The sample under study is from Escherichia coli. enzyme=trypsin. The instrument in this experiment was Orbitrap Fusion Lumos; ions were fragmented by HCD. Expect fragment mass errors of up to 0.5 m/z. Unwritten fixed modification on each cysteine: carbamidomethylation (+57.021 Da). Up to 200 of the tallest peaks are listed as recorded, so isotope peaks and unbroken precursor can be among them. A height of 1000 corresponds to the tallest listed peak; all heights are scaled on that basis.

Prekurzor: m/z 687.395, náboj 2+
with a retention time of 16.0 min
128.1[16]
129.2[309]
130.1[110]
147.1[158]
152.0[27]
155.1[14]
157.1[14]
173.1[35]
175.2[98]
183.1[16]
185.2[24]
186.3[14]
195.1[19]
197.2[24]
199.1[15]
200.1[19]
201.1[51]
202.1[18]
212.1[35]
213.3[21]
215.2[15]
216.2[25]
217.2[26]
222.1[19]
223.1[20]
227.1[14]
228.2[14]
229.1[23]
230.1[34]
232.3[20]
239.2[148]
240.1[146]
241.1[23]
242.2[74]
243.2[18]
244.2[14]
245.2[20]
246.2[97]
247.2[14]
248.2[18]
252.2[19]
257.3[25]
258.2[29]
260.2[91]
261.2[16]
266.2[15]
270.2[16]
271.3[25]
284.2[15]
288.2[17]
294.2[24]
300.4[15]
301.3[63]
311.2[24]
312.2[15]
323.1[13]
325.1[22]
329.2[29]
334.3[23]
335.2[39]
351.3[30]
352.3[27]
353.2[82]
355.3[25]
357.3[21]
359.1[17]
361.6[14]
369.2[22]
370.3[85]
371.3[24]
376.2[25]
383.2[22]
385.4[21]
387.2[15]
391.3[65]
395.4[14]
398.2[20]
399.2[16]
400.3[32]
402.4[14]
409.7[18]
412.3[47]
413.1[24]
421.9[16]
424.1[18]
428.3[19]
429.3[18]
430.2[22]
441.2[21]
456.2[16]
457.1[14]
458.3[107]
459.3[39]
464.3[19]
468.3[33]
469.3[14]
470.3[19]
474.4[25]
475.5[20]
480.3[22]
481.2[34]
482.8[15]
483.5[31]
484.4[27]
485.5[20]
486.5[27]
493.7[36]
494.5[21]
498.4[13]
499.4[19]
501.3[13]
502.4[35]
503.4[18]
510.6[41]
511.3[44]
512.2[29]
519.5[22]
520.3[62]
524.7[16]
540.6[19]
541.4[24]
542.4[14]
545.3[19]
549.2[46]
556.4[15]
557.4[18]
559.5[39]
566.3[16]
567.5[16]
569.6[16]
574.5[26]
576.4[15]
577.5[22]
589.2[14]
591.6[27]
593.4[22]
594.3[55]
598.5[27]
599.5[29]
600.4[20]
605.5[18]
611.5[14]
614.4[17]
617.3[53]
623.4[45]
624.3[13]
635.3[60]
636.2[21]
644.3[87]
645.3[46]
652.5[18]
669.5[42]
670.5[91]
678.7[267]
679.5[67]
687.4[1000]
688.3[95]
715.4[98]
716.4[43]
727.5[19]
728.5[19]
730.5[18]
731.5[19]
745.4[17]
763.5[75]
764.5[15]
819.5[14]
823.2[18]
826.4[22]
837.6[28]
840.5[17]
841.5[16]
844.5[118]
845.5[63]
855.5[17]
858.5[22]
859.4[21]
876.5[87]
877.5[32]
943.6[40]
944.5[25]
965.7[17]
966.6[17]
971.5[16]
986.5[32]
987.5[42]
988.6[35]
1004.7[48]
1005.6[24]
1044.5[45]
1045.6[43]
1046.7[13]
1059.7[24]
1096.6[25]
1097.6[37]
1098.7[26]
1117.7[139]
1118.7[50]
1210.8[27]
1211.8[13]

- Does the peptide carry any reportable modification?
  No, none.

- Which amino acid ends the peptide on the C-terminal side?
  Lysine, symbol K.

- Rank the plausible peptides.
  QKLQLKDEMLK - 99%

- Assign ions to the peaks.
  129.2 -> y1-H2O, 147.1 -> y1, 239.2 -> b2-H2O, 242.2 -> y2-H2O, 257.3 -> b2, 260.2 -> y2, 353.2 -> b3-NH3, 370.3 -> b3, 371.3 -> b3 isotope, 391.3 -> y3, 480.3 -> b4-H2O, 481.2 -> b4-NH3, 498.4 -> b4, 520.3 -> y4, 559.5 -> y9 2+, 594.3 -> b5-NH3, 611.5 -> b5, 623.4 -> y10 2+, 635.3 -> y5, 636.2 -> y5 isotope, 678.7 -> p-H2O 2+, 745.4 -> y6-H2O, 763.5 -> y6, 764.5 -> y6 isotope, 837.6 -> b7-NH3, 858.5 -> y7-H2O, 876.5 -> y7, 877.5 -> y7 isotope, 986.5 -> y8-H2O, 987.5 -> y8-NH3, 1004.7 -> y8, 1005.6 -> y8 isotope, 1096.6 -> b9-H2O, 1097.6 -> b9-NH3, 1098.7 -> b9-NH3 isotope, 1117.7 -> y9, 1118.7 -> y9 isotope

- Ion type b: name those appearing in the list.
  b2, b3, b4 and b5.

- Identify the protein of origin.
  Uncharacterized protein YdcH (ydcH, P0ACW6), residues 54 to 64.

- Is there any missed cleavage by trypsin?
  Missed sites: 2, after K2 and K6.